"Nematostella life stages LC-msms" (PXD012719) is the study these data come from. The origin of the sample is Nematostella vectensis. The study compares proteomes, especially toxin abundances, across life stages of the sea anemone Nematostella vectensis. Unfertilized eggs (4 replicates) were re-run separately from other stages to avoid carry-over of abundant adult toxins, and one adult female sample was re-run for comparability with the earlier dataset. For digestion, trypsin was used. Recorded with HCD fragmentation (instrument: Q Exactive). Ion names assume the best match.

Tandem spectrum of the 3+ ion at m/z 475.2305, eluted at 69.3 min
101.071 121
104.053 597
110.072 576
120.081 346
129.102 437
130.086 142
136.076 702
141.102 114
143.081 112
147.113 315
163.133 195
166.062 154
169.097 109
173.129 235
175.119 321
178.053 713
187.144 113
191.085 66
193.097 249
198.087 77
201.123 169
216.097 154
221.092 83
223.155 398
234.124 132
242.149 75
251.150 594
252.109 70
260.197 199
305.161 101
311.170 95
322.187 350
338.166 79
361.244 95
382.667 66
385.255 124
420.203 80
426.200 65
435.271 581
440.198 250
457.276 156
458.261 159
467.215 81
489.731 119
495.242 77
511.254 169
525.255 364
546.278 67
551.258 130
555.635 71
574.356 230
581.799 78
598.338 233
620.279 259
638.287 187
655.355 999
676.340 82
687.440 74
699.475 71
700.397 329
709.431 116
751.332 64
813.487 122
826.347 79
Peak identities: y1 +R at 175.12, y2 +F at 322.19, y3 +L at 435.27, y4 +Y at 598.34, y5 +G at 655.36, b2 +IH at 251.15, b5 +NGE at 551.26, b6 +S at 638.29, b8 +MG at 826.35, y2-NH3 at 305.16, b6-H2O at 620.28, a2 at 223.16, internal-GY-CO at 193.10, internal-GY at 221.09, internal-HN at 252.11, imm(M) at 104.05, imm(H) at 110.07, imm(F) at 120.08, imm(Y) at 136.08
Rank 1: IHNGESMGYLFR - near certain
Modifications: none
Molecular formula: C63H94N18O18S
Precursor error: -1.2 ppm
Intensity explained: 50%
Bond coverage: 8 of 11
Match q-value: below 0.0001
Neutral mass: 1422.670 Da